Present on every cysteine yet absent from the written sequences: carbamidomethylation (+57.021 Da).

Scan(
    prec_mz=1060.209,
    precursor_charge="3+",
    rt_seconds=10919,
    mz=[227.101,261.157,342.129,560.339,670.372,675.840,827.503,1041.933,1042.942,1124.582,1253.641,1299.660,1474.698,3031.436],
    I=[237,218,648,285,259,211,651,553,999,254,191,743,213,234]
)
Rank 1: LKEGELPEDLPEIELSSPEDMPVASVLNK
Probability: 0.90
Molecular formula: C139H228N32O50S | Monoisotopic mass: 3177.6003 Da | Matched intensity: 62% | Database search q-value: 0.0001 | Protein: Tyrosine--tRNA ligase 2 (tyrS2, Q9I5Q3) | Location: 316-344 | Precursor neutral mass: 3177.605 Da | Stretches of unproven order: L1-L6, P7-L10, P11-E12, I13-S17, P18-M21, P22-A24, S25-L27, N28-K29
Marked peaks:
| m/z | ion |
|---|---|
| 227.101 | int. PE |
| 261.157 | y2+ |
| 342.129 | int. PED |
| 560.339 | y5+ |
| 670.372 | b6+ |
| 675.840 | b12++ |
| 827.503 | y8+ |
| 1124.582 | b10+ |
| 1299.660 | y12+ |

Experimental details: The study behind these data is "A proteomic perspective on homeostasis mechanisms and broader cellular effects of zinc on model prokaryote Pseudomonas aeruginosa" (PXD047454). Source species: Pseudomonas aeruginosa PAO1. Sample conditions: material: cells; medium: M9 minimal medium; time: 16 h (mid-log phase). Enzymatic digestion was performed using trypsin. Which instrument? Q Exactive.